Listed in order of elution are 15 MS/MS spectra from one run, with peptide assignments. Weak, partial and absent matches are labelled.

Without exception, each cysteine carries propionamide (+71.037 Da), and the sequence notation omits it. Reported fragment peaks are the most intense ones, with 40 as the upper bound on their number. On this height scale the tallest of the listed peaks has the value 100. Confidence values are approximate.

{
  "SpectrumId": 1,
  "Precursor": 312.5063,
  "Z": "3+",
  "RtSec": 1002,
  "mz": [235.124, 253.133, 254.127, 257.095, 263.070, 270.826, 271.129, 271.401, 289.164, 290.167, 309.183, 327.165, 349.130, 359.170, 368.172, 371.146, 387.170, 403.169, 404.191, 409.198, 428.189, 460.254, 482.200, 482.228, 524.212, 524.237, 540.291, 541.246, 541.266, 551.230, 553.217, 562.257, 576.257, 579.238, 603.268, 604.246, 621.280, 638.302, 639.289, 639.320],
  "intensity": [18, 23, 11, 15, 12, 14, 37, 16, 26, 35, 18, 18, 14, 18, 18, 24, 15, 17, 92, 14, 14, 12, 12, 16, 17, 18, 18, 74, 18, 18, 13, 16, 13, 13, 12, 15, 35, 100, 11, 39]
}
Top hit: IALPHDNR
Estimated probability: 95%
Precursor mass error: -1.5 ppm | Backbone bonds with an ion: 4 of 7 | Residues the ladder does not order: I1-L3, N7-R8
Annotated peaks: 271.129 y4²⁺; 289.164 y2; 387.170 y3-NH3; 404.191 y3; 541.246 y4; 621.280 y5-NH3; 638.302 y5

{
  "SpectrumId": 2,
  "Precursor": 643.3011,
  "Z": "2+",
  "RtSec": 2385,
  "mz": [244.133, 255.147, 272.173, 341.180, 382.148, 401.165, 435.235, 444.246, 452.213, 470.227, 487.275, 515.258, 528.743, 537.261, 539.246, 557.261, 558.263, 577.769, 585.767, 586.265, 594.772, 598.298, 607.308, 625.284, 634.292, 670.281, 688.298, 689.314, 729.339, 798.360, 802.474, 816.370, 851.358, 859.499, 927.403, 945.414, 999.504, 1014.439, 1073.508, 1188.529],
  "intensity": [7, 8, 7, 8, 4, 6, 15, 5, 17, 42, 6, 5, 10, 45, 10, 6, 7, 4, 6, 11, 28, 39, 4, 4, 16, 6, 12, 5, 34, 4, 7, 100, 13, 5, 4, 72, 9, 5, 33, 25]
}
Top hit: PDKESMYYPR
Estimated probability: 99%
Precursor mass error: +5.3 ppm | Backbone bonds with an ion: 8 of 9 | Residues the ladder does not order: P9-R10
Annotated peaks: 255.147 y2-NH3; 272.173 y2; 341.180 b3; 435.235 y3; 452.213 b4-H2O; 470.227 b4; 528.743 y8-NH3²⁺; 537.261 y8²⁺; 539.246 b5-H2O; 557.261 b5; 585.767 y9-H2O²⁺; 586.265 y9-NH3²⁺; 594.772 y9²⁺; 598.298 y4; 634.292 precursor-H2O²⁺; 670.281 b6-H2O; 688.298 b6; 729.339 y5; 798.360 y6-H2O; 816.370 y6; 851.358 b7; 927.403 y7-H2O; 945.414 y7; 1073.508 y8; 1188.529 y9

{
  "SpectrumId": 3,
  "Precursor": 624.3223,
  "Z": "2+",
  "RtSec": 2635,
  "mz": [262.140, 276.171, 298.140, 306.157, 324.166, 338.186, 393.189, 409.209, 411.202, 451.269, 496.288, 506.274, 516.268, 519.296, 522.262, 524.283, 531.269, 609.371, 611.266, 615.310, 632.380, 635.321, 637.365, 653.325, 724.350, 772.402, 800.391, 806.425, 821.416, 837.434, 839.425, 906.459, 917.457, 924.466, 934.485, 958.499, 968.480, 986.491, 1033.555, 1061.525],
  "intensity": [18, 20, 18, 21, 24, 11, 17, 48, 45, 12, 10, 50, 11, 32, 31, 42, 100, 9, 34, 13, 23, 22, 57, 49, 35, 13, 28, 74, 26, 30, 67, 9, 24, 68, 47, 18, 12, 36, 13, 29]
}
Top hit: SVHSLISDFKD
Estimated probability: 99%
Precursor mass error: +8.6 ppm | Backbone bonds with an ion: 7 of 10 | Residues the ladder does not order: S1-V2, S7-D8, K10-D11
Annotated peaks: 262.140 y2; 276.171 internal-FK; 306.157 b3-H2O; 324.166 b3; 393.189 b4-H2O; 409.209 y3; 411.202 b4; 451.269 internal-HSLI; 496.288 a5; 506.274 b5-H2O; 522.262 y9-H2O²⁺; 524.283 b5; 531.269 y9²⁺; 609.371 a6; 611.266 y5; 615.310 precursor-H2O²⁺; 637.365 b6; 724.350 y6; 821.416 b8-H2O; 837.434 y7; 839.425 b8; 906.459 y8-H2O; 924.466 y8; 958.499 a9; 968.480 b9-H2O; 986.491 b9; 1061.525 y9

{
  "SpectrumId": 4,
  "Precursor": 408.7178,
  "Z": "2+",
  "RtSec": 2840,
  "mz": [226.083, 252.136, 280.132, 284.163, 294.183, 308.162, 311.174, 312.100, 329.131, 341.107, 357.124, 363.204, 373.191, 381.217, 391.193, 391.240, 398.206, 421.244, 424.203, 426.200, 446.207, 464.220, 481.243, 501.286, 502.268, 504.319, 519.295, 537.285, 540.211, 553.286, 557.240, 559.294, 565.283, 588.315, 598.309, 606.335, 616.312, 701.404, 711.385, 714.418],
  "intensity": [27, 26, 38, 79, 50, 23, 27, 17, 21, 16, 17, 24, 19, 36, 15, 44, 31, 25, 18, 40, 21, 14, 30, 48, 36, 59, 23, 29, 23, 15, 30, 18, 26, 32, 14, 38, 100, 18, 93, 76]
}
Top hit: D(-18.01)LSQMLK
Estimated probability: 55%
Lower-ranked matches: DLS(-18.01)QMLK, probability 30%
The fragments leave the site open.
Annotated peaks, assuming the first: 280.132 b3-H2O; 373.191 internal-QML; 391.240 y3; 398.206 a4; 426.200 b4; 501.286 y4-H2O; 502.268 y4-NH3; 519.295 y4; 540.211 b5-NH3; 557.240 b5; 588.315 y5-H2O; 606.335 y5; 701.404 y6-H2O

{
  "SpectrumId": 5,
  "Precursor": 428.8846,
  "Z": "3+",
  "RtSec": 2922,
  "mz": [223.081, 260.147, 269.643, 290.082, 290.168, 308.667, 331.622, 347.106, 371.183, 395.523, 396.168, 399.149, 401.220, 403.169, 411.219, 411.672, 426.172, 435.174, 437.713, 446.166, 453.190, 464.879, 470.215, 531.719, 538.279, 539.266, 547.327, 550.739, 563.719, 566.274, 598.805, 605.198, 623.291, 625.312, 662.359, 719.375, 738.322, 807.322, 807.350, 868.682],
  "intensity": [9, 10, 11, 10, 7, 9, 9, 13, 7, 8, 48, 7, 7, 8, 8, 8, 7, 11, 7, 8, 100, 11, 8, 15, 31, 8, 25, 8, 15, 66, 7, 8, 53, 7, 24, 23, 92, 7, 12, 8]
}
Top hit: (-18.01)-EFHGLGDCIIK
Estimated probability: 70%
Annotated peaks: 290.082 internal-DC; 347.106 internal-GDC; 396.168 b3; 401.220 internal-CII; 403.169 internal-DCI; 435.174 b4-H2O; 453.190 b4; 538.279 a5; 547.327 y4; 566.274 b5; 623.291 b6; 662.359 y5; 719.375 y6; 738.322 b7

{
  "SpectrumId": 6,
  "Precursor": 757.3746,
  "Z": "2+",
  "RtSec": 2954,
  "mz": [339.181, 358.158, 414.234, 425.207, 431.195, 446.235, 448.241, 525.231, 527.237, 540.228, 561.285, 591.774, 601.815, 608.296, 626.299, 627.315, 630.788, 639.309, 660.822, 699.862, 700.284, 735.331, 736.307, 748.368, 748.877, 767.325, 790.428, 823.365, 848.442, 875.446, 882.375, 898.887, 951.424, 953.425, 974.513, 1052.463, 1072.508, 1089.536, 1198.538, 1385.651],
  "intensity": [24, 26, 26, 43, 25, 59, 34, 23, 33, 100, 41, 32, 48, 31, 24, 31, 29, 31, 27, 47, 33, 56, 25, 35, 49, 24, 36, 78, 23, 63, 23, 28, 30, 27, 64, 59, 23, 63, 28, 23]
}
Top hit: (-18.01)-EAELDVNEELDKK
Estimated probability: 35%
Annotated peaks: 358.158 internal-ELD; 425.207 b4; 540.228 b5; 601.815 y10²⁺; 639.309 b6; 735.331 b7-H2O; 736.307 b7-NH3; 748.368 precursor-H2O²⁺; 875.446 y7; 882.375 b8; 974.513 y8; 1072.508 y9-NH3; 1089.536 y9

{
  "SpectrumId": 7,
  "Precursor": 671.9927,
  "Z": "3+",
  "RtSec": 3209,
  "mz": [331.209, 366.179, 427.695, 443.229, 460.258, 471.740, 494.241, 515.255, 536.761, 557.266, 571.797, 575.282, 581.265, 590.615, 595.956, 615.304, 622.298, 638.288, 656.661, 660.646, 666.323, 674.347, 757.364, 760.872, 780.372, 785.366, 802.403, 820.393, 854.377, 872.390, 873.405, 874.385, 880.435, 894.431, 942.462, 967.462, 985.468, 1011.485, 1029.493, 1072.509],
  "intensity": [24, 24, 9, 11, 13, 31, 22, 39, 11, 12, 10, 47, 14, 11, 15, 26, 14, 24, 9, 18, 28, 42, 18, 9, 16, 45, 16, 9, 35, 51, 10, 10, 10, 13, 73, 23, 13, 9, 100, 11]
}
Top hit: N(-17.03)LHQSGFSLSGTQVDEGVR
Estimated probability: 25%
Lower-ranked matches: NLHQ(-17.03)SGFSLSGTQVDEGVR, probability 15%
The fragments leave the site open.
Annotated peaks, assuming the first: 331.209 y3; 427.695 b8²⁺; 443.229 y4-NH3; 460.258 y4; 471.740 y9-H2O²⁺; 515.255 y10-H2O²⁺; 557.266 y5-H2O; 571.797 y11-H2O²⁺; 575.282 y5; 615.304 y12-H2O²⁺; 666.323 precursor-NH3³⁺; 674.347 y6; 760.872 y15-H2O²⁺; 785.366 y7-NH3; 802.403 y7; 854.377 b8; 942.462 y9-H2O; 967.462 b9; 1029.493 y10-H2O

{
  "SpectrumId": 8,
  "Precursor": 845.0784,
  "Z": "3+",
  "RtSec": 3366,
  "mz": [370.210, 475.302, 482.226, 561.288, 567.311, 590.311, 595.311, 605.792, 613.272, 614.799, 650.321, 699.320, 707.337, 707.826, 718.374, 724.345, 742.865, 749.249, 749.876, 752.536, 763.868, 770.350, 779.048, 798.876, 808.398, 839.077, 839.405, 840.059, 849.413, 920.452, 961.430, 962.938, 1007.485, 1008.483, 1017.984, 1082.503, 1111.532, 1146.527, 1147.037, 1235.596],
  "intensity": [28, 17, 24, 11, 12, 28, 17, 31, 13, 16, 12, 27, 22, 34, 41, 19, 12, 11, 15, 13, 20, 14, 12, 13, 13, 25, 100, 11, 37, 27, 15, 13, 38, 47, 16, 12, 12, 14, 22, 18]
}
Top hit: QLQELEDKQN(+0.98)ADISAMQDTINK
Estimated probability: 70%
Lower-ranked matches: QLQELEDKQ(+0.98)NADISAMQDTINK, probability 25%
The fragments leave the site open.
Annotated peaks, assuming the first: 370.210 b3; 482.226 b4-NH3; 590.311 y5; 595.311 b5-NH3; 605.792 b10-NH3²⁺; 707.337 b12²⁺; 718.374 y6; 724.345 b6-NH3; 763.868 b13²⁺; 798.876 b14-NH3²⁺; 839.077 precursor-H2O³⁺; 839.405 y15²⁺; 849.413 y7; 920.452 y8; 961.430 y17²⁺; 1007.485 y9; 1008.483 y9 M+1; 1017.984 y18²⁺; 1082.503 y19²⁺; 1146.527 y20²⁺; 1147.037 y20²⁺ M+1; 1235.596 y11

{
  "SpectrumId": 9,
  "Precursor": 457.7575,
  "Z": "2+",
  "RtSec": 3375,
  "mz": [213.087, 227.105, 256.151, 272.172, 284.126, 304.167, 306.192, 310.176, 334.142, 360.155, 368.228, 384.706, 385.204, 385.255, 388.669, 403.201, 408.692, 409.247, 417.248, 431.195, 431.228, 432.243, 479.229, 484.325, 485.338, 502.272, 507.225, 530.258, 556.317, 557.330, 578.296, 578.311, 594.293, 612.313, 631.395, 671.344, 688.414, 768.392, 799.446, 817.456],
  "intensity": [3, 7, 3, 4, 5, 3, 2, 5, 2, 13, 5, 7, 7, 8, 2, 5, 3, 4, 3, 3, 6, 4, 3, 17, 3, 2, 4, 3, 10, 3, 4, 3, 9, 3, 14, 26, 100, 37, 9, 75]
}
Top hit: PEGFVIPR
Estimated probability: 99%
Precursor mass error: -1.9 ppm | Backbone bonds with an ion: 6 of 7 | Residues the ladder does not order: P7-R8
Annotated peaks: 227.105 b2; 272.172 y2; 284.126 b3; 304.167 internal-GFV; 334.142 internal-EGF; 368.228 y3-NH3; 385.255 y3; 403.201 a4; 417.248 internal-GFVI; 431.195 b4; 484.325 y4; 530.258 b5; 631.395 y5; 688.414 y6; 799.446 y7-H2O; 817.456 y7

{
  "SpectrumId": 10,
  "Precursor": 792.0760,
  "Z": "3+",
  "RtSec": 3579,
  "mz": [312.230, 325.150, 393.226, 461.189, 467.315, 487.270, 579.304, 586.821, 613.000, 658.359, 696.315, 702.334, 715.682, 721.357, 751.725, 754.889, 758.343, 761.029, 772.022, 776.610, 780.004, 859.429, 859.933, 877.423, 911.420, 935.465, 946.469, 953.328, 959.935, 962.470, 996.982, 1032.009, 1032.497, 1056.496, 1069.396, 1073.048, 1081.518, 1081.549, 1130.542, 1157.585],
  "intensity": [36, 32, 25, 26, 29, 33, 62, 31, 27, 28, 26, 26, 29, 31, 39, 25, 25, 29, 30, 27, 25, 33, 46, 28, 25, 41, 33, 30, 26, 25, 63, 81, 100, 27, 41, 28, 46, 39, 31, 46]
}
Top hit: VLVATCTSAN(+0.98)GKPPSVVSWETR
Estimated probability: 35%
Annotated peaks: 312.230 b3; 579.304 y10²⁺; 658.359 b6; 721.357 y20³⁺; 859.429 y7-NH3; 946.469 y8-NH3; 1032.009 y19²⁺; 1032.497 b10; 1081.518 y20²⁺; 1157.585 y10

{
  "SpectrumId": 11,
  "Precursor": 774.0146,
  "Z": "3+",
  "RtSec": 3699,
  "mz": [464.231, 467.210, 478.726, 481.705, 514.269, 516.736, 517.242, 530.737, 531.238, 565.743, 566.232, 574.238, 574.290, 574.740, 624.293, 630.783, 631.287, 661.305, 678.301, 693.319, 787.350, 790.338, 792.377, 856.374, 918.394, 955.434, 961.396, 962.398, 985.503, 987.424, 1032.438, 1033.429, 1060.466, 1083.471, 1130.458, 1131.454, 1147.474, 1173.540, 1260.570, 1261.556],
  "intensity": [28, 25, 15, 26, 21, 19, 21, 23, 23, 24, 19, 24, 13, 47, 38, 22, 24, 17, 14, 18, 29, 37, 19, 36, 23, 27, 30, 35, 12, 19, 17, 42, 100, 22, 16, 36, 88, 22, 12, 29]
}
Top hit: SWHNVYCVINN(+0.98)QEM(+15.99)GFYK
Estimated probability: 85%
Lower-ranked matches: SWHNVYCVIN(+0.98)NQEM(+15.99)GFYK, probability 10%
The fragments leave the site open.
Precursor mass error: +5.6 ppm | Backbone bonds with an ion: 11 of 17 | Residues the ladder does not order: S1-H3, N4-V5, G15-K18
Annotated peaks, assuming the first: 514.269 y4; 530.737 b8²⁺; 531.238 b8²⁺ M+1; 574.238 y9²⁺; 624.293 b5; 630.783 y10²⁺; 631.287 y10²⁺ M+1; 661.305 y5; 787.350 b6; 790.338 y6; 918.394 y7; 955.434 y15²⁺; 961.396 b7; 962.398 b7 M+1; 1033.429 y8; 1060.466 b8; 1083.471 y9-CH4SO; 1130.458 y9-NH3; 1147.474 y9; 1173.540 b9; 1260.570 y10

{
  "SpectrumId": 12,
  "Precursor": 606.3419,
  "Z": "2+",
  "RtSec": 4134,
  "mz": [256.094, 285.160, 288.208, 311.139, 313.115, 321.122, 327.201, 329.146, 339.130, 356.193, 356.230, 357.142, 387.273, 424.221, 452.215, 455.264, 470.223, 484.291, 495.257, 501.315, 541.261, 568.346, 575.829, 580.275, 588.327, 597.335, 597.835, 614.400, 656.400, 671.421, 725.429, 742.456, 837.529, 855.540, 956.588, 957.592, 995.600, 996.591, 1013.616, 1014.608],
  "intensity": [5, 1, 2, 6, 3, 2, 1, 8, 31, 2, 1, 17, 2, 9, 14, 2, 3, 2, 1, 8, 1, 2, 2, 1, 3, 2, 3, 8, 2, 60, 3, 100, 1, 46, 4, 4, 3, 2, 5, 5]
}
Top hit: DAGTIT(-18.01)GLNVLR
Estimated probability: 15%
Lower-ranked matches: DAGT(-18.01)ITGLNVLR, probability 15%; D(-18.01)AGTITGLNVLR, probability 10%
The fragments leave the site open.
Annotated peaks, assuming the first: 327.201 internal-LNV; 387.273 y3; 484.291 y4-NH3; 501.315 y4; 541.261 b6; 580.275 b7-H2O; 597.335 precursor-H2O²⁺; 597.835 precursor-NH3²⁺; 614.400 y5; 671.421 y6

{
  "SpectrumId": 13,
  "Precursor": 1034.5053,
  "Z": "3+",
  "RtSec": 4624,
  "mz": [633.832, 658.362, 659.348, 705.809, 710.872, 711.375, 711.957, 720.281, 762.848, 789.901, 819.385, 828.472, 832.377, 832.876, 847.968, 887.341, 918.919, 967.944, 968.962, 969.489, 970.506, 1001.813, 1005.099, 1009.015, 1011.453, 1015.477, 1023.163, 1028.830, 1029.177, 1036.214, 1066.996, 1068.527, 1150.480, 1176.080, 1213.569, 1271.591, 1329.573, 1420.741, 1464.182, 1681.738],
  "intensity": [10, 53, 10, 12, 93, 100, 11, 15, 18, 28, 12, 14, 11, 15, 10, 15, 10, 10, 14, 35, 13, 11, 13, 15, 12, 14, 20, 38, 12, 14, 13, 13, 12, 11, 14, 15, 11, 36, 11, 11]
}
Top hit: EN(+0.98)GHVTISESPEELGTPGPSLPDVPGIESR
Estimated probability: 45%
Annotated peaks: 633.832 y12²⁺; 658.362 y6; 705.809 b13²⁺; 710.872 y14²⁺; 711.375 y14²⁺ M+1; 789.901 y16²⁺; 832.377 b16-H2O²⁺; 832.876 b16-NH3²⁺; 969.489 y9; 1028.830 precursor-NH3³⁺; 1066.996 b21²⁺; 1213.569 b24-H2O²⁺; 1420.741 y14; 1464.182 b29²⁺; 1681.738 b16

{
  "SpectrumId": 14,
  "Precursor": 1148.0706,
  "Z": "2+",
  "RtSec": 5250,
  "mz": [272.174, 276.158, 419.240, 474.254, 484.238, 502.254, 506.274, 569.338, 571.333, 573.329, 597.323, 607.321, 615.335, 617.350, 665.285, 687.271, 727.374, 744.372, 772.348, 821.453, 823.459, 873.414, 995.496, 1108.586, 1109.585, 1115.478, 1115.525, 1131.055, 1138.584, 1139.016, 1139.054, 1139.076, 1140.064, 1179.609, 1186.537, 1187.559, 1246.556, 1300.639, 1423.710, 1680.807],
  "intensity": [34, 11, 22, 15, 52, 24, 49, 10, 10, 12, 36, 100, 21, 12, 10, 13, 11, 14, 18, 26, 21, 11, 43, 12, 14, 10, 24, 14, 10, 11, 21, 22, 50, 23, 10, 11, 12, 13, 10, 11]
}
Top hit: EATSILEEN(+0.98)QALCTITSFPR
Estimated probability: 60%
Lower-ranked matches: EATSILEENQALCTITSFPR via the M+1 peak, probability 20%; EATSILEENQ(+0.98)ALCTITSFPR, probability 20%
Annotated peaks, assuming the first: 272.174 y2; 419.240 y3; 474.254 a5; 484.238 b5-H2O; 502.254 b5; 506.274 y4; 597.323 b6-H2O; 607.321 y5; 615.335 b6; 744.372 b7; 821.453 y7; 873.414 b8; 995.496 y8; 1108.586 y9; 1109.585 y9 M+1; 1139.054 precursor-H2O²⁺; 1179.609 y10; 1187.559 b11; 1300.639 b12; 1680.807 y14

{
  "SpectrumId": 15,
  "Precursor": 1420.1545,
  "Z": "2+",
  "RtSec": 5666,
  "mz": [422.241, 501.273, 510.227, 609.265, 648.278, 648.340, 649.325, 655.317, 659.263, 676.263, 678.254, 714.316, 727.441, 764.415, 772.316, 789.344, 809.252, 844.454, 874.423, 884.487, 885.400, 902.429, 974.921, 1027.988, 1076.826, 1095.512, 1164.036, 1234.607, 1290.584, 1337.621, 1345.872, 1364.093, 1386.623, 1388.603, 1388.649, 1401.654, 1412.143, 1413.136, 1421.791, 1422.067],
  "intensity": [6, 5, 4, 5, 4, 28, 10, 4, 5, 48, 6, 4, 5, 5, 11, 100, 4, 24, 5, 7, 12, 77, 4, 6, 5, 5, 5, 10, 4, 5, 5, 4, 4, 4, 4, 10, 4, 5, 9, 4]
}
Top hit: (+27.99)-SSEMNVLIPTEGGDFNEFPVPEQFK
Estimated probability: 30%
Annotated peaks: 422.241 y3; 648.340 y5; 676.263 b6; 772.316 b7-NH3; 789.344 b7; 844.454 y7; 885.400 b8-NH3; 902.429 b8; 1234.607 y10

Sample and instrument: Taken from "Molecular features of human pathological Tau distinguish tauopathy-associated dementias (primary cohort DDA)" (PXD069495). Sample species: Homo sapiens. Sample details: material: cerebral cortex; clinical group: chronic traumatic encephalopathy; extract: sarkosyl-insoluble fraction. The digest was prepared with trypsin. Source instrument: timsTOF Pro.